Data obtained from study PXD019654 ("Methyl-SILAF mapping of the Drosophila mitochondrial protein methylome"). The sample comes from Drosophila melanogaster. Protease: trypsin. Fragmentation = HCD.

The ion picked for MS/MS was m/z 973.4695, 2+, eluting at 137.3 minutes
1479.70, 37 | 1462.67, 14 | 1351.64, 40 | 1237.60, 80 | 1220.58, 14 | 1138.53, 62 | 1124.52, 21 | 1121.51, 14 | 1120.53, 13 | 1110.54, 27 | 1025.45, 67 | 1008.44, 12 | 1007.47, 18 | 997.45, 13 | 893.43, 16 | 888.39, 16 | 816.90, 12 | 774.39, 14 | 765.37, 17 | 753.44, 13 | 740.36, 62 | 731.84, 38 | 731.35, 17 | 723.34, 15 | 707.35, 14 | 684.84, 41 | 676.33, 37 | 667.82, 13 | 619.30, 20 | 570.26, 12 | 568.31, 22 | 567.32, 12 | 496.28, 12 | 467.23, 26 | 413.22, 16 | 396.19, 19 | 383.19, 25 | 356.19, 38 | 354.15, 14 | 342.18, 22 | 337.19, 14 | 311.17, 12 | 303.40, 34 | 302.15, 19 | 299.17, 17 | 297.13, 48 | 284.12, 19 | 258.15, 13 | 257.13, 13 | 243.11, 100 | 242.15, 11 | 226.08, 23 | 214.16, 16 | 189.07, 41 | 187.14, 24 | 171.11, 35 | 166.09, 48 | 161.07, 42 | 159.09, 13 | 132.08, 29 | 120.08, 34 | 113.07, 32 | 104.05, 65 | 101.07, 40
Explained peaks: 166.09 = y1 | 297.13 = y2 | 354.15 = y3 | 467.23 = y4 | 171.11 = b2 | 258.15 = b3 | 888.39 = b8 | 1025.45 = b9 | 1138.53 = b10 | 1237.60 = b11 | 619.30 = b11++ | 1351.64 = b12 | 676.33 = b12++ | 1479.70 = b13 | 740.36 = b13++ | 1121.51 = b10-NH3 | 1220.58 = b11-NH3 | 667.82 = b12-NH3++ | 1462.67 = b13-NH3 | 731.35 = b13-H2O++ | 731.84 = b13-NH3++ | 816.90 = b15-NH3++ | 997.45 = a9 | 1110.54 = a10 | 161.07 = internal GM-CO | 189.07 = internal GM | 214.16 = internal QI-CO | 242.15 = internal QI | 243.11 = internal QN | 299.17 = internal QIG | 302.15 = internal IGM | 342.18 = internal VNQ | 356.19 = internal NQI | 413.22 = internal NQIG | 101.07 = imm(Q) | 104.05 = imm(M) | 120.08 = imm(F) | 159.09 = imm(W)
Suggested sequence: LGSSQNWDHIVNQIGMF
Chance of being right: 99%
Elemental formula: C86H128N24O26S
Theoretical neutral mass: 1944.9152 Da
Precursor error: +4.7 ppm
Intensity explained: 71%
Bond coverage: 11 of 16
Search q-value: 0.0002
Neutral mass: 1944.924 Da
Specificity: one end was not made by the enzyme